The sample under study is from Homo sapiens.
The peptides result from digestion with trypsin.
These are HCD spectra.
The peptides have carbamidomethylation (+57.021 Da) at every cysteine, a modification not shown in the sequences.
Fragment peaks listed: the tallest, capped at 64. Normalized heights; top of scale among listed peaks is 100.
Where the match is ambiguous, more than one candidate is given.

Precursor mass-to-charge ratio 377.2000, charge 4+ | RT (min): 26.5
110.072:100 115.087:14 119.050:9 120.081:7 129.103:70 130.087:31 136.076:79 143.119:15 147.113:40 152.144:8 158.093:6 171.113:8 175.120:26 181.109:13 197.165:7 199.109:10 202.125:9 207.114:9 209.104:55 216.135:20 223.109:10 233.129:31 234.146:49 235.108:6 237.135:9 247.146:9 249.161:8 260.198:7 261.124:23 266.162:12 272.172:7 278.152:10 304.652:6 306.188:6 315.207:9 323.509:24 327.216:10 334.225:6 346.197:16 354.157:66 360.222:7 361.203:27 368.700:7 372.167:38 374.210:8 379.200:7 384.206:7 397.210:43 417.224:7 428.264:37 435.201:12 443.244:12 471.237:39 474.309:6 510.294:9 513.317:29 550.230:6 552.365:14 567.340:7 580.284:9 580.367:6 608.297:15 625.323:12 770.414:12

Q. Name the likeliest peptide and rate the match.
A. HAYVHKPYLYSK
Match confidence: 90%
Next best: -

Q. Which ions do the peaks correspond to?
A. 110.072 [immonium H] | 129.103 [y1-H2O] | 130.087 [y1-NH3] | 136.076 [immonium Y] | 147.113 [y1] | 181.109 [a2] | 199.109 [y3^2] | 207.114 [int. AY-CO] | 209.104 [b2] | 216.135 [y2-H2O] | 233.129 [int. PY-CO] | 234.146 [y2] | 235.108 [int. AY] | 237.135 [int. VH] | 261.124 [int. PY] | 266.162 [int. HK] | 304.652 [b5^2] | 354.157 [b3-H2O] | 368.700 [b6^2] | 372.167 [b3] | 374.210 [int. PYL] | 379.200 [y3-H2O] | 397.210 [y3] | 417.224 [b7^2] | 443.244 [a4] | 471.237 [b4] | 510.294 [y4] | 608.297 [b5] | 770.414 [y6]

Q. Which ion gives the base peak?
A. m/z 110.072: immonium H, the immonium ion of histidine.

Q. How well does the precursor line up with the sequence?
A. Calculated m/z 377.2029 implies an error of -7.8 ppm.

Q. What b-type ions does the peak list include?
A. b2, b3, b4, b5, b6 and b7.